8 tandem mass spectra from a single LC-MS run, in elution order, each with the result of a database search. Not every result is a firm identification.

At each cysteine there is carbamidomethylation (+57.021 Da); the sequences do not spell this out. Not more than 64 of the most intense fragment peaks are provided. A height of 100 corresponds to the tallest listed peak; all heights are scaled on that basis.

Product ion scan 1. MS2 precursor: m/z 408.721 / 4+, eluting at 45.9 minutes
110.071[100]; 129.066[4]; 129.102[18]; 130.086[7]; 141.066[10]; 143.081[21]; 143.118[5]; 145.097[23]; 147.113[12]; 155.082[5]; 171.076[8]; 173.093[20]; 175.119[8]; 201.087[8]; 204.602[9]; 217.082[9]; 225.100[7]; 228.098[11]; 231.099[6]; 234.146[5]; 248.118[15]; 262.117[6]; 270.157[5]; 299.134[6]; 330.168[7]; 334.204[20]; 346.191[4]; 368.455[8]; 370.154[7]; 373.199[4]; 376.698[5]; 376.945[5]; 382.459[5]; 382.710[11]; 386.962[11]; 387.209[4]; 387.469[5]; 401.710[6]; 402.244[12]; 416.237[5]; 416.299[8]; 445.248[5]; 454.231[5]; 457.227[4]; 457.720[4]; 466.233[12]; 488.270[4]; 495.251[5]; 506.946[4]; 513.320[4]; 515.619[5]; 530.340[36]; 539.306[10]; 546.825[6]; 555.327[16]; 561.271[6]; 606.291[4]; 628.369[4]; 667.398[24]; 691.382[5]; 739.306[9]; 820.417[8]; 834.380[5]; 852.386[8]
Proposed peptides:
1. (+26)-SGGASHSELIHNLRK (prob. 0.85)
Modifications: an acetaldehyde adduct on the N-terminus
Monoisotopic mass: 1630.8540 Da
Share of listed intensity explained: 57%
Protein: Protein-L-isoaspartate(D-aspartate) O-methyltransferase (Pcmt1, P23506)
Residues the ladder does not order: S7-E8, L13-R14
Peak labels: 147.113 is y1 | 416.299 is y3 | 530.340 is y4 | 667.398 is y5 | 334.204 is y5²⁺ | 555.327 is y9²⁺ | 416.237 is y10³⁺ | 445.248 is y11³⁺ | 506.946 is y14³⁺ | 171.076 is b2 | 228.098 is b3 | 299.134 is b4 | 262.117 is b6²⁺ | 739.306 is b8 | 370.154 is b8²⁺ | 852.386 is b9 | 129.102 is y1-H2O | 130.086 is y1-NH3 | 513.320 is y4-NH3 | 834.380 is b9-H2O | 143.081 is a2 | 129.066 is GA internal | 217.082 is SE internal | 225.100 is SH internal | 330.168 is SEL internal | 110.071 is immonium H

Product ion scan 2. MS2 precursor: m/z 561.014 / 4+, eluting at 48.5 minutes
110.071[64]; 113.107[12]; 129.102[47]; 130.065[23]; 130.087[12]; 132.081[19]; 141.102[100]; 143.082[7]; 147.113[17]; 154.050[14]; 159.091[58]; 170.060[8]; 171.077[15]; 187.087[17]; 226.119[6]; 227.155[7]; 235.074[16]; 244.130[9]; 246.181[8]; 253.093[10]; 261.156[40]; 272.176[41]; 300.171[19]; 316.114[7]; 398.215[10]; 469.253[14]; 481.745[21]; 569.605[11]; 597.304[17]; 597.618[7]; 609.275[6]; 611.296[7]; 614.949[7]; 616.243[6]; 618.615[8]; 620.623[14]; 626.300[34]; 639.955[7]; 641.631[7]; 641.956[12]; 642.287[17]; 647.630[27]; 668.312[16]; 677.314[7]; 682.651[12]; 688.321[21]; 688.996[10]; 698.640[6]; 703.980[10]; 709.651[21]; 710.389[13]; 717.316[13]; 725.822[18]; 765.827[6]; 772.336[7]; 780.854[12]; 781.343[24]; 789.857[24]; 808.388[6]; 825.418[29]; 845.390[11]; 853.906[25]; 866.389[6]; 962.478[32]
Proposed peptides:
1. IWSM(ox)KQDNCVHDLQAHNK via the M+1 peak (prob. 0.99)
Modifications: oxidation on M4
Monoisotopic mass: 2239.0263 Da
Share of listed intensity explained: 62%
Protein: F-box-like/WD repeat-containing protein TBL1XR1 (Tbl1xr1, Q8BHJ5)
Residues the ladder does not order: C9-V10
Peak labels: 147.113 is y1 | 261.156 is y2 | 398.215 is y3 | 469.253 is y4 | 597.304 is y5 | 710.389 is y6 | 825.418 is y7 | 962.478 is y8 | 481.745 is y8²⁺ | 611.296 is y10²⁺ | 668.312 is y11²⁺ | 725.822 is y12²⁺ | 789.857 is y13²⁺ | 853.906 is y14²⁺ | 569.605 is y14³⁺ | 618.615 is y15³⁺ | 647.630 is y16³⁺ | 709.651 is y17³⁺ | 300.171 is b2 | 765.827 is b12²⁺ | 614.949 is b15³⁺ | 698.640 is b17³⁺ | 129.102 is y1-H2O | 130.087 is y1-NH3 | 244.130 is y2-NH3 | 808.388 is y7-NH3 | 717.316 is y12-NH3²⁺ | 780.854 is y13-H2O²⁺ | 781.343 is y13-NH3²⁺ | 845.390 is y14-NH3²⁺ | 272.176 is a2 | 235.074 is SM(ox) internal | 253.093 is HD internal | 110.071 is immonium H | 159.091 is immonium W

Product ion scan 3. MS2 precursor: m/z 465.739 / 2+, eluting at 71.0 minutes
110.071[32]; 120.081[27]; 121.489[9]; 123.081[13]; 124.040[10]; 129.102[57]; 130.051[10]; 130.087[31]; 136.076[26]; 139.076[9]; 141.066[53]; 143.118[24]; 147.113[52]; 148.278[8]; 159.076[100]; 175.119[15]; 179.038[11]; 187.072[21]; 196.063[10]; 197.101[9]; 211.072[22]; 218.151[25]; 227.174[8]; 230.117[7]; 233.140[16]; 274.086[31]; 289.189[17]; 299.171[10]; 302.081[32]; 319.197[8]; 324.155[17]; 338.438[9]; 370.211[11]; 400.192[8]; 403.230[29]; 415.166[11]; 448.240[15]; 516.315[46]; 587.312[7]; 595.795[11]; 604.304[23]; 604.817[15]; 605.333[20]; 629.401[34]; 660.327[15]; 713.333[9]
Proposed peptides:
1. (+26)-DCLINAAK (prob. 0.90)
Modifications: an acetaldehyde adduct on the N-terminus
Monoisotopic mass: 929.4641 Da
Share of listed intensity explained: 40%
Protein: T-complex protein 1 subunit alpha (Tcp1, P11983)
Residues the ladder does not order: D1-C2
Peak labels: 147.113 is y1 | 218.151 is y2 | 289.189 is y3 | 403.230 is y4 | 516.315 is y5 | 629.401 is y6 | 302.081 is b2 | 415.166 is b3 | 713.333 is b6 | 129.102 is y1-H2O | 130.087 is y1-NH3 | 274.086 is a2 | 299.171 is INA internal | 370.211 is INAA internal

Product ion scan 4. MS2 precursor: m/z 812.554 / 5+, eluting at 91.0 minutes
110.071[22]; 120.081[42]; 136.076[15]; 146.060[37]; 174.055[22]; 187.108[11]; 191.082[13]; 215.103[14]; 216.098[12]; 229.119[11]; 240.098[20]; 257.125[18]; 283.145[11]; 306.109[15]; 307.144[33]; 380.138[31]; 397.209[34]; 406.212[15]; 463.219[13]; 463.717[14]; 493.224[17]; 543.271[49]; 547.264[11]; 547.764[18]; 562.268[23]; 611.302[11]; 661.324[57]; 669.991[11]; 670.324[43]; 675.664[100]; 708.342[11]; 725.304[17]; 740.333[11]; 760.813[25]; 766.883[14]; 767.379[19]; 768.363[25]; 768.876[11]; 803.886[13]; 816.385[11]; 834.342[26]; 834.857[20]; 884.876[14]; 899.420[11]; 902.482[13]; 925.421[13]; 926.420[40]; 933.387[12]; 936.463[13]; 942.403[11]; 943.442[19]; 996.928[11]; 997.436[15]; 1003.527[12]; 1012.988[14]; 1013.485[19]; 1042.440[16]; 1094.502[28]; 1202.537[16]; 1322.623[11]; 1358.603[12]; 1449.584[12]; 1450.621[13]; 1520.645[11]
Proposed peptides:
1. QQFPFHSAPALDVDWQN(deam)NTTFASCSTDM(ox)CIHVCR via the M+1 peak (prob. 0.25)
2. QQFPFHSAPALDVDWQNN(deam)TTFASCSTDM(ox)CIHVCR via the M+1 peak (prob. 0.25)
3. QQFPFHSAPALDVDWQ(deam)NNTTFASCSTDM(ox)CIHVCR via the M+1 peak (prob. 0.05)
Peak labels (best match): 257.125 is b2 | 943.442 is b8 | 670.324 is b12²⁺ | 240.098 is b2-NH3 | 925.421 is b8-H2O | 926.420 is b8-NH3 | 463.219 is b8-H2O²⁺ | 463.717 is b8-NH3²⁺ | 1094.502 is b10-NH3 | 547.264 is b10-H2O²⁺ | 547.764 is b10-NH3²⁺ | 1322.623 is b12-NH3 | 661.324 is b12-H2O²⁺ | 768.363 is b14-H2O²⁺ | 397.209 is PALD internal | 611.302 is PALDVD internal | 110.071 is immonium H | 120.081 is immonium F

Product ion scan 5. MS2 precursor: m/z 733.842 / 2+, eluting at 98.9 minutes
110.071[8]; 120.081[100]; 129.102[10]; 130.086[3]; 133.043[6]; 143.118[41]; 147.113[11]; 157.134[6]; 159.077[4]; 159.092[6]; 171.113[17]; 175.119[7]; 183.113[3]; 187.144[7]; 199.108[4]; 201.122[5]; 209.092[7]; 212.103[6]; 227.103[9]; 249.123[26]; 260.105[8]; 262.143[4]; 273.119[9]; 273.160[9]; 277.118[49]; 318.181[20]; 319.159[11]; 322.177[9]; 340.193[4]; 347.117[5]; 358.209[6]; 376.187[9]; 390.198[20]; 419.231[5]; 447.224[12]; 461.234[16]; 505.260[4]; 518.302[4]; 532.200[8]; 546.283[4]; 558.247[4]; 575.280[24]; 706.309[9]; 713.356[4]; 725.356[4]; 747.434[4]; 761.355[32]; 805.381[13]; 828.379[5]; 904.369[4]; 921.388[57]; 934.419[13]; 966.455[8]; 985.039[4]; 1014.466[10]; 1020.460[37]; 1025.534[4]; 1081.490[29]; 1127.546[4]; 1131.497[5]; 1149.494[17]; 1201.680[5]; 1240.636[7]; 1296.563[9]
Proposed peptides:
1. GIFEVCWNAAGDK (prob. 0.99)
Modifications: only the fixed ones
Monoisotopic mass: 1465.6660 Da
Share of listed intensity explained: 72%
Protein: F-box-like/WD repeat-containing protein TBL1XR1 (Tbl1xr1, Q8BHJ5)
Residues the ladder does not order: G1-I2
Peak labels: 147.113 is y1 | 262.143 is y2 | 319.159 is y3 | 390.198 is y4 | 461.234 is y5 | 575.280 is y6 | 761.355 is y7 | 921.388 is y8 | 1020.460 is y9 | 1149.494 is y10 | 1296.563 is y11 | 171.113 is b2 | 318.181 is b3 | 447.224 is b4 | 546.283 is b5 | 706.309 is b6 | 129.102 is y1-H2O | 130.086 is y1-NH3 | 558.247 is y6-NH3 | 904.369 is y8-NH3 | 1131.497 is b10-NH3 | 143.118 is a2 | 419.231 is a4 | 249.123 is FE-CO internal | 260.105 is VC internal | 277.118 is FE internal | 347.117 is CW internal | 376.187 is FEV internal | 532.200 is CWNA internal | 120.081 is immonium F | 133.043 is immonium C(cam) | 159.092 is immonium W

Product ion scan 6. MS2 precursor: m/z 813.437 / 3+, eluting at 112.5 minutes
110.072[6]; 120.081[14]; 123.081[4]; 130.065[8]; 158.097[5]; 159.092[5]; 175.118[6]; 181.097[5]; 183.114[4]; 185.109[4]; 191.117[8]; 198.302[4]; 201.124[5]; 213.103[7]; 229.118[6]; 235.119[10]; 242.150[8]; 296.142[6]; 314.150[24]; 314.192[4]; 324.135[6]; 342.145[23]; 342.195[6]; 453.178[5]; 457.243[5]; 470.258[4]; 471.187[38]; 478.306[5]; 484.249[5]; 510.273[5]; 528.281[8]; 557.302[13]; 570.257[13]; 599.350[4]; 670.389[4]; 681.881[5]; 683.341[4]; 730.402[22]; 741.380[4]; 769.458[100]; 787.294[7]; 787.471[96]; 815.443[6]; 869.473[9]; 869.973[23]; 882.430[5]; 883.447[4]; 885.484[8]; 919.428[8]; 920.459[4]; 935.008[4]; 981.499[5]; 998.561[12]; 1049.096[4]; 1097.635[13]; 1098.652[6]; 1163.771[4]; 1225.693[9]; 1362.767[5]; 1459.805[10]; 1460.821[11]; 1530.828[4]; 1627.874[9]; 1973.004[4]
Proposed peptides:
1. (+26)-EWEVLQPAPHQVITNLPEGVR (prob. 0.90)
Modifications: an acetaldehyde adduct on the N-terminus
Monoisotopic mass: 2437.2754 Da
Share of listed intensity explained: 48%
Protein: Nuclear receptor corepressor 1 (Ncor1, Q60974)
Residues the ladder does not order: E1-W2, T14-N15, P17-V20
Peak labels: 175.118 is y1 | 557.302 is y5 | 670.389 is y6 | 885.484 is y8 | 998.561 is y9 | 1097.635 is y10 | 1225.693 is y11 | 1362.767 is y12 | 681.881 is y12²⁺ | 1459.805 is y13 | 730.402 is y13²⁺ | 1530.828 is y14 | 1627.874 is y15 | 935.008 is y17²⁺ | 1049.096 is y19²⁺ | 342.145 is b2 | 471.187 is b3 | 570.257 is b4 | 683.341 is b5 | 869.473 is y16-H2O²⁺ | 869.973 is y16-NH3²⁺ | 324.135 is b2-H2O | 453.178 is b3-H2O | 981.499 is b17-NH3²⁺ | 314.150 is a2 | 201.124 is EV-CO internal | 229.118 is EV internal | 235.119 is PH internal | 242.150 is LQ internal | 470.258 is EVLQ internal | 528.281 is WEVL internal | 110.072 is immonium H | 159.092 is immonium W

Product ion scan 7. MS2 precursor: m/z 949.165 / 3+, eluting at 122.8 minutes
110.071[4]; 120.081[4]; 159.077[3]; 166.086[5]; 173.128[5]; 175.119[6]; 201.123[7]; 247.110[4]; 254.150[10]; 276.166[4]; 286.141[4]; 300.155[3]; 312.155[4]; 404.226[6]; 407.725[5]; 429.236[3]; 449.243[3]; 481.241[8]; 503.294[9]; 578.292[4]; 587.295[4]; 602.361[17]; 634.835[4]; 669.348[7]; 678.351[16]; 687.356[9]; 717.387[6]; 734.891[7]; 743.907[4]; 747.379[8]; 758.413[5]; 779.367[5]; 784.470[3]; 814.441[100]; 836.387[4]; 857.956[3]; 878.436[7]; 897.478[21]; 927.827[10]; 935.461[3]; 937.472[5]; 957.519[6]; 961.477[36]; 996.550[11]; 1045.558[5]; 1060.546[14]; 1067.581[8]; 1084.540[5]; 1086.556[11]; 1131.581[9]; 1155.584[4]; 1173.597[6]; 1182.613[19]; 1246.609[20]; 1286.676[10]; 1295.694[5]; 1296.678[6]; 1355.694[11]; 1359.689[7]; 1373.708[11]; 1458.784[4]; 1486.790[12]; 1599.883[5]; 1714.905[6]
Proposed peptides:
1. GTLFDGRPIESLSLIDAVM(ox)PDVVQTR (prob. 0.99)
Modifications: oxidation on M19
Monoisotopic mass: 2844.4691 Da
Share of listed intensity explained: 88%
Protein: F-box-like/WD repeat-containing protein TBL1XR1 (Tbl1xr1, Q8BHJ5)
Residues the ladder does not order: G1-T2, L3-R7, P8-I9
Peak labels: 175.119 is y1 | 276.166 is y2 | 404.226 is y3 | 503.294 is y4 | 602.361 is y5 | 717.387 is y6 | 814.441 is y7 | 407.725 is y7²⁺ | 961.477 is y8 | 481.241 is y8²⁺ | 1060.546 is y9 | 1131.581 is y10 | 1246.609 is y11 | 1359.689 is y12 | 159.077 is b2 | 747.379 is b7 | 957.519 is b9 | 1086.556 is b10 | 1173.597 is b11 | 587.295 is b11²⁺ | 1286.676 is b12 | 1373.708 is b13 | 687.356 is b13²⁺ | 1486.790 is b14 | 743.907 is b14²⁺ | 1599.883 is b15 | 1714.905 is b16 | 857.956 is b16²⁺ | 897.478 is y8-CH4SO | 449.243 is y8-CH4SO²⁺ | 996.550 is y9-CH4SO | 1067.581 is y10-CH4SO | 1182.613 is y11-CH4SO | 1295.694 is y12-CH4SO | 254.150 is b3-H2O | 1155.584 is b11-H2O | 578.292 is b11-H2O²⁺ | 634.835 is b12-H2O²⁺ | 1355.694 is b13-H2O | 678.351 is b13-H2O²⁺ | 734.891 is b14-H2O²⁺ | 927.827 is p-CH4SO³⁺ | 173.128 is SL-CO internal | 201.123 is SL internal | 247.110 is VM(ox) internal | 286.141 is DAV internal | 300.155 is IDA internal | 312.155 is PDV internal | 429.236 is SLID internal | 120.081 is immonium F

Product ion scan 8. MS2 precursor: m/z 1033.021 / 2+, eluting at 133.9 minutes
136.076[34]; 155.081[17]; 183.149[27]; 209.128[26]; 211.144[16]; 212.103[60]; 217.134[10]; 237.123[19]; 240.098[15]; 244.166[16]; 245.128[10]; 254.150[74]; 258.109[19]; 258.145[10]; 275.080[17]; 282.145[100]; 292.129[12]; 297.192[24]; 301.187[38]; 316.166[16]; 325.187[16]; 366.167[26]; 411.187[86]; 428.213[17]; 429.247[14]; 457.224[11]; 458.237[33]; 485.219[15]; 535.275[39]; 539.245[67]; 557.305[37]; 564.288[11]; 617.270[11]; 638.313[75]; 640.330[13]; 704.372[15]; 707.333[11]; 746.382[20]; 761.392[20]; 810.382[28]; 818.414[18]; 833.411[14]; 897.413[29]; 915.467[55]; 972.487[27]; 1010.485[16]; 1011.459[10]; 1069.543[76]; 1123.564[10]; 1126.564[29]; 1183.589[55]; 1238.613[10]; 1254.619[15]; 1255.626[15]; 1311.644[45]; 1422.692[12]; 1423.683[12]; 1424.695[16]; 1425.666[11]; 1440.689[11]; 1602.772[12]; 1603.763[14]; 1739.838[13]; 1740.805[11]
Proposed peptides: no confident match

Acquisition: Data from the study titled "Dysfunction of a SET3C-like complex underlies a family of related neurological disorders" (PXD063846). This sample is of Mus musculus origin. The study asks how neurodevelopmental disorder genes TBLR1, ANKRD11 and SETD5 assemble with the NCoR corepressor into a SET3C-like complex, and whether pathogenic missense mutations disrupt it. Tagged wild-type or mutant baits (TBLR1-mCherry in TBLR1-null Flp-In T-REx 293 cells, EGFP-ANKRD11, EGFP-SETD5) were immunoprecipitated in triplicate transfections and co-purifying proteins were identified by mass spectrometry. Recorded for this sample: strain: Flp-In T-REx 293; material: cells; genotype: TBLR1 knockout; treatment: bait: wild-type TBLR1-mCherry. Cleaved with trypsin. The experiment used HCD for fragmentation.